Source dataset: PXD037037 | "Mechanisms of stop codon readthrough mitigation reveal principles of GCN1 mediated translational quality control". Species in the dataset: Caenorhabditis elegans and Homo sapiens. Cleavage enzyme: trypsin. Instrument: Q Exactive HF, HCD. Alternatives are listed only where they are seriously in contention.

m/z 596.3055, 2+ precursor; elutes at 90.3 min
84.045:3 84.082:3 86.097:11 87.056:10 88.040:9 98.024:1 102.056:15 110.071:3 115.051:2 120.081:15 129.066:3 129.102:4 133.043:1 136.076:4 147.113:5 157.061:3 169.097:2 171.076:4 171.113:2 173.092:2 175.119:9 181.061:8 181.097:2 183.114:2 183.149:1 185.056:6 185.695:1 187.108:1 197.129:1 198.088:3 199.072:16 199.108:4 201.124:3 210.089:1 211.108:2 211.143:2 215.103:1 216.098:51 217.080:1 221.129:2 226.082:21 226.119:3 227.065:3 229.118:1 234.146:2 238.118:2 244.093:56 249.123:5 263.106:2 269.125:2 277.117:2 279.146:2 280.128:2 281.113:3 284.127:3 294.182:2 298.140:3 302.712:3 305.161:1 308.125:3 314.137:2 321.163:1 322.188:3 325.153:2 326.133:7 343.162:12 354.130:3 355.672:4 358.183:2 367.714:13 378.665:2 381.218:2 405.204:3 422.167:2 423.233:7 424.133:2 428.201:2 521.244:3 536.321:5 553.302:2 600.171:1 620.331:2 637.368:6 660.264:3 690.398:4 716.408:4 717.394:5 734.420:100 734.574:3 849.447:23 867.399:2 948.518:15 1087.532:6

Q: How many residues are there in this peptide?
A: It has 10 residues.

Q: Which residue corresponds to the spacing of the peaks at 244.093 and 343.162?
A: gap=99.069; residue=valine (V); residue mass=99.068

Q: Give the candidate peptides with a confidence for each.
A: NEVDPTLTFR
Probability: 99%

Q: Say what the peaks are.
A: y6 = 734.420, b2 = 244.093, a2 = 216.098, y7 = 849.447, b2-H2O = 226.082, y8 = 948.518, imm E = 102.056, imm F = 120.081, y6++ = 367.714, b3 = 343.162, imm L/I = 86.097, a1 = 87.056, y1 = 175.119, imm D = 88.040, y3 = 423.233, b3-NH3 = 326.133, y5 = 637.368, y4 = 536.321, y6-NH3 = 717.394, int(TF) = 249.123, y6-H2O = 716.408, int(PT) = 199.108, y2 = 322.188, b2-NH3 = 227.065, int(EV-CO) = 201.124, imm E-H2O = 84.045, b3-H2O = 325.153, int(PT-CO) = 171.113, int(EV-H2O) = 211.108, int(DPT) = 314.137, int(PT-H2O) = 181.097, int(TF-CO) = 221.129, int(VD-CO) = 187.108, int(VD) = 215.103, y2-NH3 = 305.161, int(EV) = 229.118

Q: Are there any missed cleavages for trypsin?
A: No, none.

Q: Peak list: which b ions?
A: b2 and b3.

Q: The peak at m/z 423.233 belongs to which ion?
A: m/z 423.233 is labelled y3, which refers to the last 3 residues (TFR), charge 1+.